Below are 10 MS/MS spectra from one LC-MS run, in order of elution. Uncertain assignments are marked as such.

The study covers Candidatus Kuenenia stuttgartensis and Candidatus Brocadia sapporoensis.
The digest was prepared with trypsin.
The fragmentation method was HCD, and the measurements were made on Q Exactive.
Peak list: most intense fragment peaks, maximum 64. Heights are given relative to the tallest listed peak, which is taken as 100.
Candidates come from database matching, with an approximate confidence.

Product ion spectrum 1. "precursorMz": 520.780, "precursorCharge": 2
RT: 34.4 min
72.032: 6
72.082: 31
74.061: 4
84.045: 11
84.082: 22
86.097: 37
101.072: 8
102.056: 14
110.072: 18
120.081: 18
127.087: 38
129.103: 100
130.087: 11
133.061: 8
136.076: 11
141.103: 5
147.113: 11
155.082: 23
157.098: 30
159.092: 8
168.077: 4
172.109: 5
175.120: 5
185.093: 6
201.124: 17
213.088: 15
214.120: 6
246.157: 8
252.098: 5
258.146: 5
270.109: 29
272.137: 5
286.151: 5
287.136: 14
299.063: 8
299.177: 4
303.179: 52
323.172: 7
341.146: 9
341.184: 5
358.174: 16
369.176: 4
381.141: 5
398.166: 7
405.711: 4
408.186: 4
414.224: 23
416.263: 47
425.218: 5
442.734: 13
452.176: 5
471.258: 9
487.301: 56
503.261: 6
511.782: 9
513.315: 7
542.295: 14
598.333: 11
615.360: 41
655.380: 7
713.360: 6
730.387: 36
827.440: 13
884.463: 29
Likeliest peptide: GVGPDQALGGR(+14.02)
Match confidence: 85%
Calculated mass: 1039.5411 Da
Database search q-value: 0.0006
Peak assignments:
| m/z | ion |
|---|---|
| 72.082 | V immonium |
| 84.045 | Q-NH3 immonium |
| 86.097 | L/I immonium |
| 101.072 | Q immonium |
| 127.087 | internal GP-CO |
| 129.103 | a(2) |
| 155.082 | internal GP |
| 157.098 | b(2) |
| 172.109 | y(1)-NH3 |
| 185.093 | internal PD-CO |
| 213.088 | internal PD |
| 214.120 | b(3) |
| 246.157 | y(2) |
| 270.109 | internal GPD |
| 286.151 | y(3)-NH3 |
| 303.179 | y(3) |
| 341.146 | internal PDQ |
| 369.176 | internal VGPD |
| 398.166 | internal GPDQ |
| 405.711 | y(8)-NH3^2 |
| 408.186 | b(5)-H2O |
| 414.224 | y(8)^2 |
| 416.263 | y(4) |
| 442.734 | y(9)^2 |
| 487.301 | y(5) |
| 598.333 | y(6)-NH3 |
| 615.360 | y(6) |
| 713.360 | y(7)-NH3 |
| 730.387 | y(7) |
| 827.440 | y(8) |
| 884.463 | y(9) |

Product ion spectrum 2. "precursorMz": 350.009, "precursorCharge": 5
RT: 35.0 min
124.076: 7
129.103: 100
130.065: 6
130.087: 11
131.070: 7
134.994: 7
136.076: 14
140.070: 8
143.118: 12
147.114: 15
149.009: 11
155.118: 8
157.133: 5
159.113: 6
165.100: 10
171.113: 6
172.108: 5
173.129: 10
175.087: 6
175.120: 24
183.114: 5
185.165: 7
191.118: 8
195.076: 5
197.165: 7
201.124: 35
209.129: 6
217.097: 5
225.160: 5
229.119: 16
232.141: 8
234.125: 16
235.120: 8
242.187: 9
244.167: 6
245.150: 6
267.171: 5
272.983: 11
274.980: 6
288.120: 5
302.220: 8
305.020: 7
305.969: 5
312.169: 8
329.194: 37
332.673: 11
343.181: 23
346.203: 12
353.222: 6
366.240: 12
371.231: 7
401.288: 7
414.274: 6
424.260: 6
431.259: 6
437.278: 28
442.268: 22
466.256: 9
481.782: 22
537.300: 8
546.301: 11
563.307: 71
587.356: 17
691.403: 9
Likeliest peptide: KLEAIVETGIKPHPGR with an M+1 precursor
Match confidence: 99%
Calculated mass: 1743.9996 Da
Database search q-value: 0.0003
Peak assignments:
| m/z | ion |
|---|---|
| 165.100 | y(3)^2 |
| 175.120 | y(1) |
| 225.160 | b(2)-NH3 |
| 232.141 | y(2) |
| 242.187 | b(2) |
| 288.120 | internal ETG |
| 312.169 | y(3)-NH3 |
| 329.194 | y(3) |
| 346.203 | y(6)^2 |
| 353.222 | b(3)-H2O |
| 371.231 | b(3) |
| 414.274 | a(4) |
| 424.260 | b(4)-H2O |
| 431.259 | y(8)^2 |
| 442.268 | b(4) |
| 466.256 | y(4) |
| 481.782 | y(9)^2 |
| 537.300 | y(10)-H2O^2 |
| 546.301 | y(10)^2 |
| 563.307 | y(5) |
| 691.403 | y(6) |

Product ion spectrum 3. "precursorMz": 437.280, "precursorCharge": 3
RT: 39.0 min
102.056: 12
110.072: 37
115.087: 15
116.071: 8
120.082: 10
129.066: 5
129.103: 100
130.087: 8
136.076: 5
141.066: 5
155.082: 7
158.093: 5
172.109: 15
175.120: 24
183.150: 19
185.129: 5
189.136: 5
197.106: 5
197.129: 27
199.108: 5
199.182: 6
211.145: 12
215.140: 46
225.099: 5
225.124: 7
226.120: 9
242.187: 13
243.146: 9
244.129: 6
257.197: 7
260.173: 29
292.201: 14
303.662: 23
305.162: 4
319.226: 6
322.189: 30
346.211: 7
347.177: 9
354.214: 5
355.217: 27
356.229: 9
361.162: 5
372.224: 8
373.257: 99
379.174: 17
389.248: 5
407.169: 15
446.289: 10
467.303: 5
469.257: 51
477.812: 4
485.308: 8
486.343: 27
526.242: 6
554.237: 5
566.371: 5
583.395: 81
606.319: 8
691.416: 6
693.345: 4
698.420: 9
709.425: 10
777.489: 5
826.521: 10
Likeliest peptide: ELLKKDPLLAR(+14.02)
Match confidence: 85%
Calculated mass: 1308.8129 Da
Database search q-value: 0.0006
Peak assignments:
| m/z | ion |
|---|---|
| 102.056 | a(1) |
| 172.109 | y(1)-NH3 |
| 183.150 | internal PL-CO |
| 185.129 | internal LA |
| 189.136 | y(1) |
| 211.145 | internal PL |
| 215.140 | a(2) |
| 225.124 | b(2)-H2O |
| 242.187 | internal LK |
| 243.146 | y(2)-NH3 |
| 244.129 | internal KD |
| 257.197 | internal KK |
| 260.173 | y(2) |
| 292.201 | y(5)^2 |
| 355.217 | b(6)-H2O^2 |
| 356.229 | y(3)-NH3 |
| 372.224 | internal KKD |
| 373.257 | y(3) |
| 477.812 | y(8)^2 |
| 485.308 | internal LKKD |
| 486.343 | y(4) |
| 566.371 | y(5)-NH3 |
| 583.395 | y(5) |
| 698.420 | y(6) |
| 709.425 | b(6)-H2O |
| 826.521 | y(7) |

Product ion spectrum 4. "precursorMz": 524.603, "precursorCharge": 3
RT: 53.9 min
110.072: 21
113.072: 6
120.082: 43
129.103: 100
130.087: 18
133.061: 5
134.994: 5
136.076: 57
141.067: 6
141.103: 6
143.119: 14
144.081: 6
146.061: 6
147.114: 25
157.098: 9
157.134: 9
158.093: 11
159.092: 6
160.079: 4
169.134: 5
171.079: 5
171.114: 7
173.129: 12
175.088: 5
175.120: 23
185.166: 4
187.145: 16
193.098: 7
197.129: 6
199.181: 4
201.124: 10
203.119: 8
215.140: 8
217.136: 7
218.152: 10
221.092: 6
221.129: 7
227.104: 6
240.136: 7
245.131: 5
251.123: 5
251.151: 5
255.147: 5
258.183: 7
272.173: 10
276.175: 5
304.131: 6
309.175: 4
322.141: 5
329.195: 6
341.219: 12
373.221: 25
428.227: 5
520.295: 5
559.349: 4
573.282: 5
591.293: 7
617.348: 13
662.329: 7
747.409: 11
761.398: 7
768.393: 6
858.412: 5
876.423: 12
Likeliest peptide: VGYTFKDVAW(+31.99)TPR
Match confidence: 90%
Calculated mass: 1570.7780 Da
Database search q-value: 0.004
Peak assignments:
| m/z | ion |
|---|---|
| 120.082 | F immonium |
| 129.103 | a(2) |
| 136.076 | Y immonium |
| 143.119 | internal VA-CO |
| 157.098 | b(2) |
| 158.093 | y(1)-NH3 |
| 159.092 | W immonium |
| 171.114 | internal VA |
| 175.120 | y(1) |
| 193.098 | internal GY-CO |
| 221.092 | internal GY |
| 255.147 | y(2)-NH3 |
| 272.173 | y(2) |
| 304.131 | internal GYT-H2O |
| 322.141 | internal GYT |
| 373.221 | y(3) |
| 573.282 | y(4)-H2O |
| 591.293 | y(4) |
| 662.329 | y(5) |
| 761.398 | y(6) |
| 858.412 | y(7)-H2O |
| 876.423 | y(7) |

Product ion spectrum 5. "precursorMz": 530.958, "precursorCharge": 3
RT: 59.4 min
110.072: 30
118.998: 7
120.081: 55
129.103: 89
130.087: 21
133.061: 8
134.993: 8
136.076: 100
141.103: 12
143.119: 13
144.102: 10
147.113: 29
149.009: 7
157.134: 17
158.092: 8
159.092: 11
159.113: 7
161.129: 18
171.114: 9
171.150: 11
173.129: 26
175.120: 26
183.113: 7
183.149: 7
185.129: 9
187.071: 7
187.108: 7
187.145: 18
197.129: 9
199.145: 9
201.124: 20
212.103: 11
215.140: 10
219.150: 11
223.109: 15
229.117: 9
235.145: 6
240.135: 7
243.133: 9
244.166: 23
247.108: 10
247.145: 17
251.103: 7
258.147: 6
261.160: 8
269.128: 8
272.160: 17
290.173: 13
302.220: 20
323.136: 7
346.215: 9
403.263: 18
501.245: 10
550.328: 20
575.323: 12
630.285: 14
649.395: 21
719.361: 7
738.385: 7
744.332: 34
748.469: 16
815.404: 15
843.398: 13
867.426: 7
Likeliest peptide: ERTNENVVVFLE(+14.02)K
Match confidence: 90%
Calculated mass: 1589.8413 Da
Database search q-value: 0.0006
Peak assignments:
| m/z | ion |
|---|---|
| 120.081 | F immonium |
| 129.103 | y(1)-H2O |
| 130.087 | y(1)-NH3 |
| 147.113 | y(1) |
| 269.128 | b(2)-NH3 |
| 272.160 | y(2)-H2O |
| 290.173 | y(2) |
| 346.215 | internal VVF |
| 403.263 | y(3) |
| 501.245 | b(4) |
| 550.328 | y(4) |
| 630.285 | b(5) |
| 649.395 | y(5) |
| 744.332 | b(6) |
| 748.469 | y(6) |
| 815.404 | a(7) |
| 843.398 | b(7) |

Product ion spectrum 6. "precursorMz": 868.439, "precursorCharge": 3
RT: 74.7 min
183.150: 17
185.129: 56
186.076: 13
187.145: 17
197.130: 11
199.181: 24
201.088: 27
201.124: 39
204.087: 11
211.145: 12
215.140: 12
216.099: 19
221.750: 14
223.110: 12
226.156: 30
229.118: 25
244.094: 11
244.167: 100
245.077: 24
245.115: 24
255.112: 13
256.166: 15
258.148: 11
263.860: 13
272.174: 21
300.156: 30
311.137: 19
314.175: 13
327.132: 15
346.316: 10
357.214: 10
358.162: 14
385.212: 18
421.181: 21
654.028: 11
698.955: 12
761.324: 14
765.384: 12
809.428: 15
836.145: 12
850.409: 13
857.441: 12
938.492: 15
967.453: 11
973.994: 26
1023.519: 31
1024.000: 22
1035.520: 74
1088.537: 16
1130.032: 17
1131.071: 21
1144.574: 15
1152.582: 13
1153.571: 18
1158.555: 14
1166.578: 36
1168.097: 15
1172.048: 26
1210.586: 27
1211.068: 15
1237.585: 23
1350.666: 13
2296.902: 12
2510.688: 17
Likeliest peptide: ALDEEVAYWNHSERPLIVNTPK + a sodium ion in place of a proton (+21.982 Da) (site open)
Match confidence: 40%
Peak assignments:
| m/z | ion |
|---|---|
| 185.129 | b(2) |
| 226.156 | y(2)-H2O |
| 244.167 | y(2) |
| 300.156 | b(3) |
| 358.162 | internal LDE |
| 938.492 | y(15)^2 |
| 973.994 | y(16)^2 |
| 1023.519 | y(17)^2 |
| 1130.032 | b(19)^2 |
| 1152.582 | y(19)^2 |
| 1172.048 | b(20)-NH3^2 |

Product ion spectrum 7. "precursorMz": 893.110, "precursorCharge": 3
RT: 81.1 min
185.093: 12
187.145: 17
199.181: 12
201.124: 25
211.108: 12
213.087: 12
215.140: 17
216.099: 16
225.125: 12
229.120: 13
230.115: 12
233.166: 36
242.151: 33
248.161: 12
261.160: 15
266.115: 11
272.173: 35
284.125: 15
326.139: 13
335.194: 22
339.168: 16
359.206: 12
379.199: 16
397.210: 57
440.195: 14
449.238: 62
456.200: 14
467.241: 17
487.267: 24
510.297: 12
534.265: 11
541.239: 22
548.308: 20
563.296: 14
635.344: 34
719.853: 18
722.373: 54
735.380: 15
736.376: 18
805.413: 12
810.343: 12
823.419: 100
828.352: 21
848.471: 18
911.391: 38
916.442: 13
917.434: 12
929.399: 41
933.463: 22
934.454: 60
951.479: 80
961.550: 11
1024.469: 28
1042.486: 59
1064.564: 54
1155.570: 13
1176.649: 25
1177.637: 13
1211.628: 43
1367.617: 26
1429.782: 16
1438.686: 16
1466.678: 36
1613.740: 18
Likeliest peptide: NTSHTGTETLLD(-18.01)DVFIQTSSVNSTK
Match confidence: 45%
Alternatives: NTSHTGTETLLDD(-18.01)VFIQTSSVNSTK, probability 45%
Peak assignments, taking the likeliest candidate:
| m/z | ion |
|---|---|
| 187.145 | internal TL-CO |
| 211.108 | internal LD(-18.01) |
| 215.140 | internal TL |
| 216.099 | b(2) |
| 225.125 | y(4)^2 |
| 230.115 | internal QT |
| 233.166 | internal FI-CO |
| 242.151 | internal IQ |
| 248.161 | y(2) |
| 261.160 | internal FI |
| 326.139 | internal LD(-18.01)D |
| 335.194 | y(3) |
| 440.195 | b(4) |
| 449.238 | y(4) |
| 456.200 | b(9)-H2O^2 |
| 467.241 | y(9)-H2O^2 |
| 541.239 | b(5) |
| 548.308 | y(5) |
| 635.344 | y(6) |
| 722.373 | y(7) |
| 805.413 | y(8)-H2O |
| 810.343 | b(8)-H2O |
| 823.419 | y(8) |
| 828.352 | b(8) |
| 911.391 | b(9)-H2O |
| 929.399 | b(9) |
| 933.463 | y(9)-H2O |
| 934.454 | y(9)-NH3 |
| 951.479 | y(9) |
| 1024.469 | b(10)-H2O |
| 1042.486 | b(10) |
| 1064.564 | y(10) |
| 1155.570 | b(11) |
| 1211.628 | y(11) |
| 1367.617 | b(13) |
| 1438.686 | a(14) |
| 1466.678 | b(14) |
| 1613.740 | b(15) |

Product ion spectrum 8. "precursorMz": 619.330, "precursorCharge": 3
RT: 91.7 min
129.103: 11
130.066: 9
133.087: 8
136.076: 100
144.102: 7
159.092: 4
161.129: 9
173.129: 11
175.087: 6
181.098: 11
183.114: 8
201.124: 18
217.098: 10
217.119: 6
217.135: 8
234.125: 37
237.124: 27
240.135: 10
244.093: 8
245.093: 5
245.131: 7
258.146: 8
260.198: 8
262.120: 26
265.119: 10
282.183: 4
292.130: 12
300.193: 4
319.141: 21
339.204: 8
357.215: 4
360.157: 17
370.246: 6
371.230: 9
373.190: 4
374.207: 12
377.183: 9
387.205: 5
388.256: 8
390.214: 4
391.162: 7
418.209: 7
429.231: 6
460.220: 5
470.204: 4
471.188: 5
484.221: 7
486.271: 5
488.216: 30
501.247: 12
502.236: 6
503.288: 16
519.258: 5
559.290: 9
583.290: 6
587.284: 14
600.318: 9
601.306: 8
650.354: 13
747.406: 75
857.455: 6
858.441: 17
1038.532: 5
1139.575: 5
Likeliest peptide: unassigned

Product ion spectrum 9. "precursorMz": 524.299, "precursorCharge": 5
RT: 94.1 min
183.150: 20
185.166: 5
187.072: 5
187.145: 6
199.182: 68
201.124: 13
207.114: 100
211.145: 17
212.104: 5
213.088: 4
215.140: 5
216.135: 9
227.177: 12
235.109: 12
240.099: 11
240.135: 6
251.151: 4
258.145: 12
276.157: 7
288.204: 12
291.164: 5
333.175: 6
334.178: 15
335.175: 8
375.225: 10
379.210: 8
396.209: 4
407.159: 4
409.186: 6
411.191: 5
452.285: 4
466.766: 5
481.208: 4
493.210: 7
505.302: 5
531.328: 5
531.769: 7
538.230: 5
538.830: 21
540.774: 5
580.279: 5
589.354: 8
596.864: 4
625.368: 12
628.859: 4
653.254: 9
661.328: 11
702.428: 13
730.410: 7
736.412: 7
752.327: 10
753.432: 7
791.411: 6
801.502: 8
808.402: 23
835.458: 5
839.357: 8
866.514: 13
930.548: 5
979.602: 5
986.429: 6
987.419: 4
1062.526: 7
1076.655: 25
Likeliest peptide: IISFGDVHEDVSKLPLIQHIVEK with an M+1 precursor
Match confidence: 90%
Calculated mass: 2615.4323 Da
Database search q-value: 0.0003
Peak assignments:
| m/z | ion |
|---|---|
| 199.182 | a(2) |
| 227.177 | b(2) |
| 258.145 | y(2)-H2O |
| 276.157 | y(2) |
| 375.225 | y(3) |
| 379.210 | internal IQH |
| 407.159 | internal SFGD |
| 409.186 | internal GDVH |
| 481.208 | internal DVHE |
| 538.830 | y(9)^2 |
| 625.368 | y(5) |
| 736.412 | y(6)-NH3 |
| 753.432 | y(6) |
| 866.514 | y(7) |
| 979.602 | y(8) |
| 1076.655 | y(9) |

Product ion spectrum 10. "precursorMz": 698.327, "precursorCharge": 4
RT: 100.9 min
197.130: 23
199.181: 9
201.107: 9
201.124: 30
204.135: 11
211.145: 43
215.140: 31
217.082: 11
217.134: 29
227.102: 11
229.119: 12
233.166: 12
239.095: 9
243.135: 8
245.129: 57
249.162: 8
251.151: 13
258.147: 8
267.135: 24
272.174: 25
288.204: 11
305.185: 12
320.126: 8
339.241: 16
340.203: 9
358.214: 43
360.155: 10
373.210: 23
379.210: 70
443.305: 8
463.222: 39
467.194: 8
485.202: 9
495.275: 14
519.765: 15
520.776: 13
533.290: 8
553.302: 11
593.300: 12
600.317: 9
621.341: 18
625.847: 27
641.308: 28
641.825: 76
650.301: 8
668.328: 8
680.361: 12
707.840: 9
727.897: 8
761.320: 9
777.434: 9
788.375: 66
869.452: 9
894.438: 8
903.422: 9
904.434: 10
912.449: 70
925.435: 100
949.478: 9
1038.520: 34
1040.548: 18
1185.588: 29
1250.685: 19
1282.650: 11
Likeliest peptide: GDGPSASEQEDDFGFPIKPFDFTTGK with an M+1 precursor
Match confidence: 90%
Calculated mass: 2788.2504 Da
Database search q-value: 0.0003
Peak assignments:
| m/z | ion |
|---|---|
| 204.135 | y(2) |
| 305.185 | y(3) |
| 467.194 | b(6)-H2O |
| 485.202 | b(6) |
| 520.776 | y(9)^2 |
| 553.302 | y(5) |
| 625.847 | y(11)^2 |
| 668.328 | y(6) |
| 727.897 | y(13)^2 |
| 894.438 | y(8)-H2O |
| 912.449 | y(8) |
| 1040.548 | y(9) |
| 1250.685 | y(11) |